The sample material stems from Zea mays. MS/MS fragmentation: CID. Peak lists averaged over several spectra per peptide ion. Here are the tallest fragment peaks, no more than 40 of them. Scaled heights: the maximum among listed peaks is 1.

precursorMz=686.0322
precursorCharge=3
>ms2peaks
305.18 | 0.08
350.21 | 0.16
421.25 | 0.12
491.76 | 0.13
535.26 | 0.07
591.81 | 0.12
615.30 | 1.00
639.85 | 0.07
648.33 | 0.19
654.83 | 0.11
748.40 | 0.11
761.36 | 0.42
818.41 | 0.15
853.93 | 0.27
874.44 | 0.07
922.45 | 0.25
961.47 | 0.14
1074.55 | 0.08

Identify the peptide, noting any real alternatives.
IVHAAQQPHLSIPETETGK
P(correct): 99%

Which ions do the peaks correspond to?
  615.30 y17^3+
  761.36 y7
  853.93 y16^2+
  922.45 y17^2+
  648.33 y18^3+
  350.21 b3
  818.41 y15^2+
  961.47 y9
  491.76 b9^2+
  591.81 b11^2+
  421.25 b4
  654.83 y12^2+
  748.40 b7
  1074.55 y10
  305.18 y3
  874.44 y8
  535.26 y5